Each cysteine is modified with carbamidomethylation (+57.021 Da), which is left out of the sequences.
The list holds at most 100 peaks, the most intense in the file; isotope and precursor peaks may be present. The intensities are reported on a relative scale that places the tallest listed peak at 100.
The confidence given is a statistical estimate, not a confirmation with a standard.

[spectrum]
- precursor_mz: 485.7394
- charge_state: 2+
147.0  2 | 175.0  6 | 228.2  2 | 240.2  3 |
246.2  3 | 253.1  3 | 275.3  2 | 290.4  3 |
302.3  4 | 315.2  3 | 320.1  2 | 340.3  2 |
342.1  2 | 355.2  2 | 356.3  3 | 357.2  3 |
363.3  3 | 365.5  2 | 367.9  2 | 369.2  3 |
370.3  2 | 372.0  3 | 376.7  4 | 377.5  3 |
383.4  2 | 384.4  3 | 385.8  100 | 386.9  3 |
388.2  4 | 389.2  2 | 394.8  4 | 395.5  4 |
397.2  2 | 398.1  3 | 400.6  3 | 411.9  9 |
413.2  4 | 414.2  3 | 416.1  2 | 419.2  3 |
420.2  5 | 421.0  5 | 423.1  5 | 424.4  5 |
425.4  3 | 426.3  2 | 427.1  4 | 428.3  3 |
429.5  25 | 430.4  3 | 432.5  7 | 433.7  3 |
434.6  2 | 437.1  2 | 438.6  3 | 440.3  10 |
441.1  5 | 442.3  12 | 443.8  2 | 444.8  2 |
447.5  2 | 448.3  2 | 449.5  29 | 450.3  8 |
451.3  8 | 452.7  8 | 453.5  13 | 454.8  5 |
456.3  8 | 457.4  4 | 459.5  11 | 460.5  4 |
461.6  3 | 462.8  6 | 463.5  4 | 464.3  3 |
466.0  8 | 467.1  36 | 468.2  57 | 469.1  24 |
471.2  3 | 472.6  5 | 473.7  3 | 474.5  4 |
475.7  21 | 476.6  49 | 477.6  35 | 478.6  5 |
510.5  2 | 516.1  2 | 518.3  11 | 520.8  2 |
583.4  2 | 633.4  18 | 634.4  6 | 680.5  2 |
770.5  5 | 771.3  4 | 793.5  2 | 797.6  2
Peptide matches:
1) LSHDNTGAR - 0.90
Theoretical neutral mass: 969.4628 Da
Error: +1.5 ppm
Explained intensity: 28%
From protein: Presequence protease, mitochondrial (Pitrm1, Q8K411)
Organism: Mus musculus
Precursor neutral mass: 969.464 Da
Matched peaks:
  228.2 y2-H2O
  246.2 y2
  385.8 y7++
  429.5 y8++
  476.6 precursor-H2O++
  518.3 y5
  633.4 y6
  634.4 y6 isotope

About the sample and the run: Sample origin: Mus musculus. Sample details: run type: fraction series; material: bone marrow-derived macrophage conditioned medium; medium: serum-free medium; time: 24 hours culture; extract: SDS-PAGE gel slices, in-gel trypsin digest. The protein sample was treated with trypsin for digestion. Instrument of acquisition: LTQ Orbitrap. Fragment m/z values are accurate only to about 0.5.